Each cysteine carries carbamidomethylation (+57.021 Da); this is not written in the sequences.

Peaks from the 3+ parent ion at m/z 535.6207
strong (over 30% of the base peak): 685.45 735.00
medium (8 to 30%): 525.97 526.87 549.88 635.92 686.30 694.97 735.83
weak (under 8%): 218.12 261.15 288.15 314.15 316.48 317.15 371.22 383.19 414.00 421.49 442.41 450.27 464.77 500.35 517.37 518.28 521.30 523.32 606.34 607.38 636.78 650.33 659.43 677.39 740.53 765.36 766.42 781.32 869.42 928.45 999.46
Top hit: K[+8.0142]VVGDVAYDEAK[+8.0142]ER[+10.0083] (prob. 0.99)
Modified residues: a heavy SILAC label on K1, a heavy SILAC label on K12 and a heavy SILAC label on R14
Elemental formula: C50[13C]18H111N11[15N]8O24
Theoretical neutral mass: 1603.8416 Da
Precursor error: -0.8 ppm
Bonds covered: 12 of 13
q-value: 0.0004
Protein: C-1-tetrahydrofolate synthase, cytoplasmic (MTHFD1, P11586)
Precursor neutral mass: 1603.840 Da
Stretches of unproven order: E13-R14
What each peak is: 314.15 = y2 | 450.27 = y3 | 521.30 = y4 | 261.15 = y4^2 | 650.33 = y5 | 765.36 = y6 | 383.19 = y6^2 | 928.45 = y7 | 464.77 = y7^2 | 999.46 = y8 | 500.35 = y8^2 | 549.88 = y9^2 | 607.38 = y10^2 | 635.92 = y11^2 | 685.45 = y12^2 | 735.00 = y13^2 | 606.34 = b6 | 677.39 = b7 | 218.12 = b2-H2O | 659.43 = b7-H2O | 766.42 = y6 13C

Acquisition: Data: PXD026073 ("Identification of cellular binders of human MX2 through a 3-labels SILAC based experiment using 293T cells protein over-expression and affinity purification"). Biological source: Homo sapiens. Sample conditions: strain: 293T; material: cell lysate; extract: streptavidin affinity purification. Proteins were proteolysed with trypsin. These spectra were measured on LTQ Orbitrap Velos. Fragments were measured at unit resolution, so match them within 0.5 m/z.